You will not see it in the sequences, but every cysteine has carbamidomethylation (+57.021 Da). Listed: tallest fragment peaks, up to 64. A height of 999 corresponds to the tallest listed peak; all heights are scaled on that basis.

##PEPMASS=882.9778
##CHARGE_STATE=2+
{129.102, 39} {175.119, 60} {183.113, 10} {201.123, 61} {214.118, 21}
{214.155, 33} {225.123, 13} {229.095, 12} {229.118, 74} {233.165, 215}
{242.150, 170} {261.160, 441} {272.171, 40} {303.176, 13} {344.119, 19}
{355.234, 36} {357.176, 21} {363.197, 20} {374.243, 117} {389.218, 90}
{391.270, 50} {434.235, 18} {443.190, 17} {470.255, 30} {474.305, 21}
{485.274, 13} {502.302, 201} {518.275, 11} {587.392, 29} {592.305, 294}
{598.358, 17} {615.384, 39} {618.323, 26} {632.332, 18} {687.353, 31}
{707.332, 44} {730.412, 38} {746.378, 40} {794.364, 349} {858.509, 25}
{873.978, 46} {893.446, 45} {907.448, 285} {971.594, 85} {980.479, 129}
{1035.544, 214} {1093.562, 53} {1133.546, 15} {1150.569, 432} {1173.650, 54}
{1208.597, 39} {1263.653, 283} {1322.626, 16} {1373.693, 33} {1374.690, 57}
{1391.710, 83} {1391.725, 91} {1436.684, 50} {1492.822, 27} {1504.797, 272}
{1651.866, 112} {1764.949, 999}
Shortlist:
1. IFLQIDKISDGTASTR, 99%
Modified residues: none | Elemental formula: C77H129N21O26 | Theoretical neutral mass: 1763.9418 Da | Mass error: -0.4 ppm | Explained intensity: 88% | Bonds covered: 13 of 15 | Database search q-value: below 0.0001 | From protein: 30S ribosomal protein S3ae (rps3ae, A0A060HH27) | Protein positions: 74-89 | Protein's organism: Nitrososphaera viennensis | Order not fixed by the main ion series: G11-T12, S14-T15
Identified fragments: 175.119 is y1, 363.197 is y3, 434.235 is y4, 592.305 is y6, 707.332 is y7, 794.364 is y8, 907.448 is y9, 1035.544 is y10, 518.275 is y10²⁺, 1150.569 is y11, 1263.653 is y12, 632.332 is y12²⁺, 1391.710 is y13, 1504.797 is y14, 1651.866 is y15, 261.160 is b2, 374.243 is b3, 502.302 is b4, 615.384 is b5, 730.412 is b6, 858.509 is b7, 971.594 is b8, 1173.650 is b10, 1133.546 is y11-NH3, 1373.693 is y13-H2O, 1374.690 is y13-NH3, 687.353 is y13-H2O²⁺, 485.274 is b4-NH3, 598.358 is b5-NH3, 233.165 is a2, 474.305 is a4, 587.392 is a5, 873.978 is p-H2O²⁺, 1764.949 is p, 183.113 is int(IS-H2O), 201.123 is int(IS), 214.155 is int(LQ-CO), 229.118 is int(ID), 242.150 is int(LQ), 355.234 is int(LQI), 357.176 is int(QID), 389.218 is int(FLQ)

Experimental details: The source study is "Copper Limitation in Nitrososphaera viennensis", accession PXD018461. Sample organism: Nitrososphaera viennensis EN76. Sample conditions: strain: EN76; material: cells; treatment: copper limitation (TETA chelator); time: 13 days; extract: TRIzol protein extract. The protease used was trypsin. The peptides were measured on Q Exactive Plus. The software merged each recognised isotope cluster into one peak at charge 1.